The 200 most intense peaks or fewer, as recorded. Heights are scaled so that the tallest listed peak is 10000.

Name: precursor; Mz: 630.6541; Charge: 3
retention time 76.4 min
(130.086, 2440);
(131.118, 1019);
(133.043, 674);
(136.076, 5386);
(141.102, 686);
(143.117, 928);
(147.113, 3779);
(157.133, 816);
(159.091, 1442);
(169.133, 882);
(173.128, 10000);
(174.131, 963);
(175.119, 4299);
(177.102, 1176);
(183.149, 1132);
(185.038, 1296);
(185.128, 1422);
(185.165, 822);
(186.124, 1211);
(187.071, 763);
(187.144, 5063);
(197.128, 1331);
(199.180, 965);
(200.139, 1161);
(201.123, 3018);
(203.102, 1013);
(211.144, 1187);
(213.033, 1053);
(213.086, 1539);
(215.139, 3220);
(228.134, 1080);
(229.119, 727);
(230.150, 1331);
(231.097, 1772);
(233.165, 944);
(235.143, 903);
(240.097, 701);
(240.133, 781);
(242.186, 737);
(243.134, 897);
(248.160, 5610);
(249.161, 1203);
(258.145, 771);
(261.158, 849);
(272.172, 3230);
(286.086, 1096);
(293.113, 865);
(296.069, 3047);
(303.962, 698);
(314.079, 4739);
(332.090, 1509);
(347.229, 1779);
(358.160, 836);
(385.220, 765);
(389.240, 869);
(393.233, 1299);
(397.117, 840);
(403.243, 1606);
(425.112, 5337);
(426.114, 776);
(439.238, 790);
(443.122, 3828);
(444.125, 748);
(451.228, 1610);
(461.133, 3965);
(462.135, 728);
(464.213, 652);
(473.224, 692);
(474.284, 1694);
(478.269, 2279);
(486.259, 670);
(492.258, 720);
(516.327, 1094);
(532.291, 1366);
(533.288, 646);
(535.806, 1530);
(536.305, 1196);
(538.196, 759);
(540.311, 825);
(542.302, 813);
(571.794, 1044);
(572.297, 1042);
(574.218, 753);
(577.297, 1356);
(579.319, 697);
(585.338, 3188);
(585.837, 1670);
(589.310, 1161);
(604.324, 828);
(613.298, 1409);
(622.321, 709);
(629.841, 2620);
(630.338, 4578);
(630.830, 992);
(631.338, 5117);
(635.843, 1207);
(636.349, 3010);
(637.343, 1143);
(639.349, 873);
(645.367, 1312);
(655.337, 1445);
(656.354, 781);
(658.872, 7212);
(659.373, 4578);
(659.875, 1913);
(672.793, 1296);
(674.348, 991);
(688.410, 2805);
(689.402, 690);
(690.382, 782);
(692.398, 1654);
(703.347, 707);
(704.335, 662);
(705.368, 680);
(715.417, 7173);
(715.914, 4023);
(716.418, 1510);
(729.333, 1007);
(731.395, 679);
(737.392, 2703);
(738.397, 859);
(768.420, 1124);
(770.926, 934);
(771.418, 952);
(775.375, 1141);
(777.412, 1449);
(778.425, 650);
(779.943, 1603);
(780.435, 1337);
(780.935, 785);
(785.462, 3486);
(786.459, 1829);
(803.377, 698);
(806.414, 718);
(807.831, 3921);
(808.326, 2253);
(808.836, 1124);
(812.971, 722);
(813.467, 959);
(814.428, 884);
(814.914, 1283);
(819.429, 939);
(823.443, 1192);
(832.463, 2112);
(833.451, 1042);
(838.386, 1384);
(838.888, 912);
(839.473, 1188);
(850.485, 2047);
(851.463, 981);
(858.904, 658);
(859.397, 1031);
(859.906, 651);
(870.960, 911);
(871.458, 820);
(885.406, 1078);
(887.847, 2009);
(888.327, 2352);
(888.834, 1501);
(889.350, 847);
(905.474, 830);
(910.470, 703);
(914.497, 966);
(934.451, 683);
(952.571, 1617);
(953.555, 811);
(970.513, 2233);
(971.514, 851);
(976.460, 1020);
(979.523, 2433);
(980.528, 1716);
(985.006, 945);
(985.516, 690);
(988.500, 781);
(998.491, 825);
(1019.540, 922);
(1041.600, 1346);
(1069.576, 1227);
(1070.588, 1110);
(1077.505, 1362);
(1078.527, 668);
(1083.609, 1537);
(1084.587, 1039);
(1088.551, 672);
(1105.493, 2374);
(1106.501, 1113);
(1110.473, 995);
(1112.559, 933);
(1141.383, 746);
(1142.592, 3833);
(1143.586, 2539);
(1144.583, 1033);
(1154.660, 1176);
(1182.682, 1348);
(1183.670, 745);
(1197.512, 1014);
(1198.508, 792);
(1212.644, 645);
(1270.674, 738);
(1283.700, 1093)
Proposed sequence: C(pyrocam)STELFVREPPIMVTK
Estimated probability: 75%
Other candidates: none
Annotated peaks: 130.086 y1-NH3, 147.113 y1, 213.033 b2-H2O, 230.150 y2-H2O, 248.160 y2, 249.161 y2 iso1, 314.079 b3-H2O, 332.090 b3, 347.229 y3, 385.220 internal-VRE, 393.233 y7++, 403.243 internal-FVR, 439.238 internal-PPIM, 443.122 b4-H2O, 444.125 b4-H2O iso1, 461.133 b4, 462.135 b4 iso1, 478.269 y4, 516.327 internal-LFVR, 532.291 internal-FVRE, 535.806 y9++, 536.305 y9++ iso1, 542.302 internal-PIMVT, 574.218 b5, 585.338 y10++, 585.837 y10++ iso1, 639.349 internal-PPIMVT, 658.872 y11++, 659.373 y11++ iso1, 659.875 y11++ iso2, 688.410 y6, 715.417 y12++, 715.914 y12++ iso1, 716.418 y12++ iso2, 770.926 y13-H2O++, 771.418 y13-NH3++, 779.943 y13++, 785.462 y7, 786.459 y7 iso1, 914.497 y8, 976.460 b8, 1077.505 a9, 1105.493 b9, 1106.501 b9 iso1

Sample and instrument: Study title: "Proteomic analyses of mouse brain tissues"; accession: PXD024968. Sample: Mus musculus. enzyme=trypsin. Data were collected with HCD fragmentation on Q Exactive HF.